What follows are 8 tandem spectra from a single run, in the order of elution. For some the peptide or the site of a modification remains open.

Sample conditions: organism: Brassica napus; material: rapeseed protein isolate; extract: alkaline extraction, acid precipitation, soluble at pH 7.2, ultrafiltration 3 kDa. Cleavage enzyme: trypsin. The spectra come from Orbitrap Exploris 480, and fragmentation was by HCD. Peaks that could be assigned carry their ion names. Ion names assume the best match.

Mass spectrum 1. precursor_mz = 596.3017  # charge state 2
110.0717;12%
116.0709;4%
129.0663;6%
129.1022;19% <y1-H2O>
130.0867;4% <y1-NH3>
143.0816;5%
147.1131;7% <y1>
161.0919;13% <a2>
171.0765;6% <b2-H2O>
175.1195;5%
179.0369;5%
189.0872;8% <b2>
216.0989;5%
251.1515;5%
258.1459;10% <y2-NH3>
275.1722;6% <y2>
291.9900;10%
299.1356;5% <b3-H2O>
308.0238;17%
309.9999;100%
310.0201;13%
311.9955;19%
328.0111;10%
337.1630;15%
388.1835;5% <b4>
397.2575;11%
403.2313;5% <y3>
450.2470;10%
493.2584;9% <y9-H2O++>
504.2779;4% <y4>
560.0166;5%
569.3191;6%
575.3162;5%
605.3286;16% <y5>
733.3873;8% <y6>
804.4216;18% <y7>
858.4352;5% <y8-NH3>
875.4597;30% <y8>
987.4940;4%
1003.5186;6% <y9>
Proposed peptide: TSQAAQTTQQK
Confidence: very high, 99%

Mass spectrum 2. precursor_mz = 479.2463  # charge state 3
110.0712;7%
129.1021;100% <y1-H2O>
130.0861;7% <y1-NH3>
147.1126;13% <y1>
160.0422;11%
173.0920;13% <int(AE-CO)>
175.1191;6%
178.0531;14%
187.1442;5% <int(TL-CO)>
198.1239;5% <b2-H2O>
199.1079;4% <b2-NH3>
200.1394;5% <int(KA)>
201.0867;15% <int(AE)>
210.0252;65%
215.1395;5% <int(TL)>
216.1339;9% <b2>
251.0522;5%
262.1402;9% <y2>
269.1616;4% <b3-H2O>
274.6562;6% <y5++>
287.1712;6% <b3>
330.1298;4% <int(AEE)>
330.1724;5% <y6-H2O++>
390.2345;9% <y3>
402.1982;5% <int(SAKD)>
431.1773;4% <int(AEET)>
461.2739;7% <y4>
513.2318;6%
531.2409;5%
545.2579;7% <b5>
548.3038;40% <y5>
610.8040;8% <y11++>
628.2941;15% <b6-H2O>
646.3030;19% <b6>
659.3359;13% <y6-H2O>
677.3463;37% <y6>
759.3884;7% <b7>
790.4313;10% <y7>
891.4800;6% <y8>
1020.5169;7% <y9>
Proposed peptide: SKAEETLESAKDK
Confidence: very high, 99%

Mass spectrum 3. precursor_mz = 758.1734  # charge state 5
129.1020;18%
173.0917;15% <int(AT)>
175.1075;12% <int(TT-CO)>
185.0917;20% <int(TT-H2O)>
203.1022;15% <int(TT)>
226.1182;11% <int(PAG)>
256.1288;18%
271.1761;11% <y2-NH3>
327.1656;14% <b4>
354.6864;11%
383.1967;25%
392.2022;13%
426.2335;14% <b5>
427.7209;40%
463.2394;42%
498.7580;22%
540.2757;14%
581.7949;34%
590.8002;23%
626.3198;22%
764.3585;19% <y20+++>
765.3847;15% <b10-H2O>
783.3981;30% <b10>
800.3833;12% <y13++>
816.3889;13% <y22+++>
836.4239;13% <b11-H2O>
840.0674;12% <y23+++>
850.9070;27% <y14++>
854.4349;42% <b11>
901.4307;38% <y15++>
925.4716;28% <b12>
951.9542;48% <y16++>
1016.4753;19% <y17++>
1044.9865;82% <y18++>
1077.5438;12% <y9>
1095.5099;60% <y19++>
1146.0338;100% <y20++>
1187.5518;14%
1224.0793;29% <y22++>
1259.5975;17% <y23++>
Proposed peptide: TPAGVAAGTGAAATTAAGVTTGETTTEQQHHESLGEHLR
Confidence: moderate, 65%
Runners-up: PTAGVAAGTGAAATTAAGVTTGETTTEQQHHESLGEHLR [very low, 25%]
The order of two neighbouring residues is in doubt.

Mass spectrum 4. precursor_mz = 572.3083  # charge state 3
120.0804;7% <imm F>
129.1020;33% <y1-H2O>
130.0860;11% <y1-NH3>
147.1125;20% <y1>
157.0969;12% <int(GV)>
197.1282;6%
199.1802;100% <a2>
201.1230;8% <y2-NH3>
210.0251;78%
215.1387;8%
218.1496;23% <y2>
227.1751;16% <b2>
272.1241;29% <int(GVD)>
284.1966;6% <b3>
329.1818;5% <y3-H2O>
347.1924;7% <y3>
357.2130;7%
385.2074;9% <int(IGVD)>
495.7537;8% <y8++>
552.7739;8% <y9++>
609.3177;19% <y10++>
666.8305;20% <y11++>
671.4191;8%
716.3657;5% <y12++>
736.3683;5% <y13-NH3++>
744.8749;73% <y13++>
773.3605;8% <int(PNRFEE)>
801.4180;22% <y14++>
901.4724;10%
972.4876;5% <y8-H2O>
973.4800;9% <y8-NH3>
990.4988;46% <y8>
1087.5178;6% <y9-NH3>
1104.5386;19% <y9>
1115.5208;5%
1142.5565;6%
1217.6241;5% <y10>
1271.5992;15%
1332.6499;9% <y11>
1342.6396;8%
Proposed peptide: IIGVDLNPNRFEEAK
Confidence: very high, 99%

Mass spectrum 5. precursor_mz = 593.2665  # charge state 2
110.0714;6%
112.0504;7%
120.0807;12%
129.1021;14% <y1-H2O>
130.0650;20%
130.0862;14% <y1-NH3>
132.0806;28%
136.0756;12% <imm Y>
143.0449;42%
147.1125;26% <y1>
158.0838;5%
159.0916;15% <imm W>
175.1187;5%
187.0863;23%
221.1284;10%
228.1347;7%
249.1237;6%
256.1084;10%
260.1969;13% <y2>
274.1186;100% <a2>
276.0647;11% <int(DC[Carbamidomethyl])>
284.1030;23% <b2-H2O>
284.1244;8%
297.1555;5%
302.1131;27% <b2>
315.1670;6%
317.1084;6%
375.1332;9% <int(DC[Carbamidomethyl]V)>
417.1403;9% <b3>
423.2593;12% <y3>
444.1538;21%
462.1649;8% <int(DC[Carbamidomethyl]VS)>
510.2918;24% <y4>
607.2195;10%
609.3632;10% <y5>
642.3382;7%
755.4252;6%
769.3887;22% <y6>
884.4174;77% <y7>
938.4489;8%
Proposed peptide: DWDC[Carbamidomethyl]VSYIK
Confidence: very high, 99%

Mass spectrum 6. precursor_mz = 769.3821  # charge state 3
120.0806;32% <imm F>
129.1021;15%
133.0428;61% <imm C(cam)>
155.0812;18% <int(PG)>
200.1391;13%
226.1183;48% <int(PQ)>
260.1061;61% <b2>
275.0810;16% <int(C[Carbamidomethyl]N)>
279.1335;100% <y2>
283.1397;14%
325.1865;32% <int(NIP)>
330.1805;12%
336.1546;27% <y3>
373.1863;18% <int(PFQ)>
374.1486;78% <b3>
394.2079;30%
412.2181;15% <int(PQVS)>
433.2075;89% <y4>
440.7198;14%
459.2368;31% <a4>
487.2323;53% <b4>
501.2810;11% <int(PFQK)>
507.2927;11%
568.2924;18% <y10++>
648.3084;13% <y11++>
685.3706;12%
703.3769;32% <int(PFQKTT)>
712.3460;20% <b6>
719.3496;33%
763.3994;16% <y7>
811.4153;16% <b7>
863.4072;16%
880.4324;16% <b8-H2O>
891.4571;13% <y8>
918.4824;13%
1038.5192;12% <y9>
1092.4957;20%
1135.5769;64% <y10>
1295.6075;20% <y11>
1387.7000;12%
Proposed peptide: VC[Carbamidomethyl]NIPQVSIC[Carbamidomethyl]PFQKTTPGPY
Confidence: very high, 99%

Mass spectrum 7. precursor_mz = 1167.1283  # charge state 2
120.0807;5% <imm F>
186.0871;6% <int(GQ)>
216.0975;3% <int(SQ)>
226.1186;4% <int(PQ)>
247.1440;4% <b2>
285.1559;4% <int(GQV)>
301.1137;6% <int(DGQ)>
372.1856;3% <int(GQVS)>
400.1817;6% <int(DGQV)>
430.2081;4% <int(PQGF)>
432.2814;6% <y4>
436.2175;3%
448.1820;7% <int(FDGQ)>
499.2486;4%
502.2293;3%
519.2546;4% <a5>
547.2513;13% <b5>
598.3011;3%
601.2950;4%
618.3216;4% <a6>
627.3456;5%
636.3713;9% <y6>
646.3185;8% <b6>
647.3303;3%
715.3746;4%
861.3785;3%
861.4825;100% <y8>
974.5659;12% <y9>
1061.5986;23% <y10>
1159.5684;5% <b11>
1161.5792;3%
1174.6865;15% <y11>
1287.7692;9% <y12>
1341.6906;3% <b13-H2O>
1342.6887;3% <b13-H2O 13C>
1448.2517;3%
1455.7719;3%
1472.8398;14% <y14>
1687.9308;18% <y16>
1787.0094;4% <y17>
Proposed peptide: VFDGQVSQGQLLSIPQGFSVVK
Confidence: very high, 99%

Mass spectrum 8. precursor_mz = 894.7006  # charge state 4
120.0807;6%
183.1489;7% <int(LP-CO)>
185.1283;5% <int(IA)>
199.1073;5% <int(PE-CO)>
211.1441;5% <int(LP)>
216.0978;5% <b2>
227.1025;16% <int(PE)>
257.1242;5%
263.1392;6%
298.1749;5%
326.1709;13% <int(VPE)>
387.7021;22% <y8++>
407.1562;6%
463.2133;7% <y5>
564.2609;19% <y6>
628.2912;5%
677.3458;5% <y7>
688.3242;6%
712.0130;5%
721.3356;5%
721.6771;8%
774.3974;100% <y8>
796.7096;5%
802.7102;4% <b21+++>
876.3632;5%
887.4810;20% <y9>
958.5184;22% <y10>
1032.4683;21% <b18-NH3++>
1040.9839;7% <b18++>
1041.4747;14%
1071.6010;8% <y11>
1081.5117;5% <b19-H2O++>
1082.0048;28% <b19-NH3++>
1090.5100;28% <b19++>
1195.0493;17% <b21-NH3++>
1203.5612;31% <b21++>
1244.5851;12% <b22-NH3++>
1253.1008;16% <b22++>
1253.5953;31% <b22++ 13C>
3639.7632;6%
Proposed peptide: QSLLESLTEHVNANHEYDVPEVIALPITGGSDK
Confidence: high, 90%